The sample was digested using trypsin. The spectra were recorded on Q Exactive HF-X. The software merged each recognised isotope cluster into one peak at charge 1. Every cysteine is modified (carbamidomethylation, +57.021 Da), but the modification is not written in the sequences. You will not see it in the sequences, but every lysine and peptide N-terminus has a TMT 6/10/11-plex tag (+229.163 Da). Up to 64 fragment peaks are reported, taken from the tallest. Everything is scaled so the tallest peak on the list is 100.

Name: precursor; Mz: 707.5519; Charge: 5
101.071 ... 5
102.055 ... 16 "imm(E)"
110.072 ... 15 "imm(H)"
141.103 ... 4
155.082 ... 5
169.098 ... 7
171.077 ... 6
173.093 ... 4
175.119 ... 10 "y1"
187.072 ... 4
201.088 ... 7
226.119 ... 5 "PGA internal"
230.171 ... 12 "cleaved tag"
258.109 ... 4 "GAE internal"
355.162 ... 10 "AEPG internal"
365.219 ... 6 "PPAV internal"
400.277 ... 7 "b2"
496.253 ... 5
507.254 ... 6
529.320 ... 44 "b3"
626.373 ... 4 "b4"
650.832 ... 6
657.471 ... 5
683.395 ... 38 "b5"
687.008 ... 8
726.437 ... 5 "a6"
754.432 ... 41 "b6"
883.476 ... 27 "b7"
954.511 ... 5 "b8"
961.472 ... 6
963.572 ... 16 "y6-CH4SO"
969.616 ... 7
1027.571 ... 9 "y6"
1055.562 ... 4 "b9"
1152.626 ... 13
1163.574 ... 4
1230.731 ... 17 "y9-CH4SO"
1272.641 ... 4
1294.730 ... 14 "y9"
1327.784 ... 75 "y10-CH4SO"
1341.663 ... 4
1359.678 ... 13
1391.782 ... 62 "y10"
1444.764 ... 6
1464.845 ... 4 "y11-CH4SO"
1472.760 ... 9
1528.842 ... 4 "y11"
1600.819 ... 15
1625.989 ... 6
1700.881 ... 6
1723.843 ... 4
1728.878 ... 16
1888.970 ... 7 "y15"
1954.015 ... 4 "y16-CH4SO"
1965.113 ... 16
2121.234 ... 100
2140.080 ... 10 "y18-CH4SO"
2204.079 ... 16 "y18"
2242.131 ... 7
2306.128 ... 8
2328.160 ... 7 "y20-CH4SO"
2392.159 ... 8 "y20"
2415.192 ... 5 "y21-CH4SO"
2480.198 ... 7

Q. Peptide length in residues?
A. A total of 30 residues.

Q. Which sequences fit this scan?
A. VAEPGAEATSSTGEESGSEHPPAVPM[Oxidation]HNKR - 99%

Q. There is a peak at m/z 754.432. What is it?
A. The ion observed at m/z 754.432 is b6. It represents the first 6 residues (VAEPGA), charge 1+.

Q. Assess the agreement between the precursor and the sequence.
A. Error -0.8 ppm vs. calculated m/z 707.5524.